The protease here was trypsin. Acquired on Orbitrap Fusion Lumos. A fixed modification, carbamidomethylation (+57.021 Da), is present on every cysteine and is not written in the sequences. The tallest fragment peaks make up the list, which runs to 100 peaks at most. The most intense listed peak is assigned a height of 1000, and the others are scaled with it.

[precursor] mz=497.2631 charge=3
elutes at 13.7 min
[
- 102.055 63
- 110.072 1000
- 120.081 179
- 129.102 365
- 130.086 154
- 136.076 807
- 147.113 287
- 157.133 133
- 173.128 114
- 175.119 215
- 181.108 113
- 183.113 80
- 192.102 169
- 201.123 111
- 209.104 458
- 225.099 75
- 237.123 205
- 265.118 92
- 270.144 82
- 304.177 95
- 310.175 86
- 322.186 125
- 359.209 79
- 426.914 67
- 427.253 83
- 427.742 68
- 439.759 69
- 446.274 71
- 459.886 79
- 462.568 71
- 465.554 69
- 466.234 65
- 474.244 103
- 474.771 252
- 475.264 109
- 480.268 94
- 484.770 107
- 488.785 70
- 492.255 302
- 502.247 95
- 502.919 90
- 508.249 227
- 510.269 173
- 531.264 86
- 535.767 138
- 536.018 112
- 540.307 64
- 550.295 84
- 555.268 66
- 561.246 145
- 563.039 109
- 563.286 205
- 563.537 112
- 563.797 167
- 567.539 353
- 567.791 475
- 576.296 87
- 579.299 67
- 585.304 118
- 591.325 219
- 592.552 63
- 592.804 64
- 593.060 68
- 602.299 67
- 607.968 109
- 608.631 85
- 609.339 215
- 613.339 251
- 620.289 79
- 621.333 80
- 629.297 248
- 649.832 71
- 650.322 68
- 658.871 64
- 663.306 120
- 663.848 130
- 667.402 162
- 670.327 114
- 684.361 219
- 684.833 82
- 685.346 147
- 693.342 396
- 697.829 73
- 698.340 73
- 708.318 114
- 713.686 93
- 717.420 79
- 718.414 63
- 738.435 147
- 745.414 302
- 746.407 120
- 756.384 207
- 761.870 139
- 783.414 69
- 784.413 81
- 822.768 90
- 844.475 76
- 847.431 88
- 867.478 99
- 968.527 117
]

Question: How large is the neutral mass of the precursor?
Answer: The expression (m/z − 1.00728) × 3 evaluates to 1488.767 Da.

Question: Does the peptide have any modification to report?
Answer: No, there is none to report.

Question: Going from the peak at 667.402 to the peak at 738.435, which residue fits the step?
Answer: The gap amounts to 71.033; the matching residue is alanine (A) at residue mass 71.037.

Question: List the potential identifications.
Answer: YTGSITEAGGKIHR
Assignment confidence: very high, 99%

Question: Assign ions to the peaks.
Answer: immonium H 110.07, immonium Y 136.08, y12++ 613.34, y1 175.12, a2 237.12, y6 667.40, y7 738.44, y9 968.53, y9++ 484.77, y8 867.48, b2 265.12, b13-NH3++ 649.83, immonium E 102.06

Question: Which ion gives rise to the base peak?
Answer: The peak at m/z 110.072 belongs to immonium H, i.e. the immonium ion of histidine.

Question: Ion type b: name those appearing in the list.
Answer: b2.

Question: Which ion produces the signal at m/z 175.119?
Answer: That peak, m/z 175.119, is y1: the last residue (R), charge 1+.

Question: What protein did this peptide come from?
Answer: Small ribosomal subunit protein bS6 (rpsF, Q9KUZ2), residues 25 to 38.